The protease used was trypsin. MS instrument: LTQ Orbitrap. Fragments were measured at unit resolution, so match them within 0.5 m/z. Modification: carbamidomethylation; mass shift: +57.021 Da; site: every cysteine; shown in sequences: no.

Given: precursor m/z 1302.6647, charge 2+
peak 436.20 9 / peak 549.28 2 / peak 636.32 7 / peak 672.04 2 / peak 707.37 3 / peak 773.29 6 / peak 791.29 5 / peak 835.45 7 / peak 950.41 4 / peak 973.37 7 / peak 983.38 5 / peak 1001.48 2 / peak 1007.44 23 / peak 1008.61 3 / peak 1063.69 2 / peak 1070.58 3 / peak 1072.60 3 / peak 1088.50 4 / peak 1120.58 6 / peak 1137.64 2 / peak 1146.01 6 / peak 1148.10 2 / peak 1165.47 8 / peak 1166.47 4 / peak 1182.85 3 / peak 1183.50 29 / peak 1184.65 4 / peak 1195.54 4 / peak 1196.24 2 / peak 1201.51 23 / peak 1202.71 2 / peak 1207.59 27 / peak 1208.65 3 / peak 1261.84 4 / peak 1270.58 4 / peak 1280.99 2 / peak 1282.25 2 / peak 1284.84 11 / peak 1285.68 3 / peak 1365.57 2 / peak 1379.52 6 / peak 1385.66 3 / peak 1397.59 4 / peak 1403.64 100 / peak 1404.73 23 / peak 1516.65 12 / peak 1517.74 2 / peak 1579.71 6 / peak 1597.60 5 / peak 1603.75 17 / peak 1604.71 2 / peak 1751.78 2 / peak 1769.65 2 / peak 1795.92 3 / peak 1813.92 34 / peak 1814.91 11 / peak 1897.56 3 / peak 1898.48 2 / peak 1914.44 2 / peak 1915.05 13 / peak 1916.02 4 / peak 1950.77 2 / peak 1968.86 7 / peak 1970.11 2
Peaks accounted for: 436.20: y3 | 549.28: y4 | 636.32: y5 | 707.37: y6 | 835.45: y7 | 950.41: y8 | 1007.44: y9 | 1120.58: y10 | 1207.59: y11 | 1403.64: y13 | 1516.65: y14 | 1603.75: y15 | 1813.92: y17 | 1915.05: y18 | 1072.60: y20²⁺ | 1146.01: y21²⁺ | 1195.54: y22²⁺ | 791.29: b7 | 1001.48: b9 | 1088.50: b10 | 1201.51: b11 | 1397.59: b13 | 1968.86: b19 | 1385.66: y13-H2O | 1795.92: y17-H2O | 773.29: b7-H2O | 983.38: b9-H2O | 1070.58: b10-H2O | 1183.50: b11-H2O | 1579.71: b15-H2O | 1751.78: b17-H2O | 973.37: a9 | 1270.58: a12 | 1008.61: y9 M+1 | 1202.71: b11 M+1 | 1208.65: y11 M+1 | 1404.73: y13 M+1 | 1517.74: y14 M+1 | 1604.71: y15 M+1 | 1814.91: y17 M+1 | 1916.02: y18 M+1
Peptide candidates:
#1 DVVM(ox)TQTPLSLPVSLGDQASISCR(me), 90%
Chemical formula: C109H186N30O39S2 | Calculated monoisotopic mass: 2603.2935 Da | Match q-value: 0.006 | Order not shown by the fragments: D1-V2, T5-Q6, P8-L9, P12-V13, S22-R24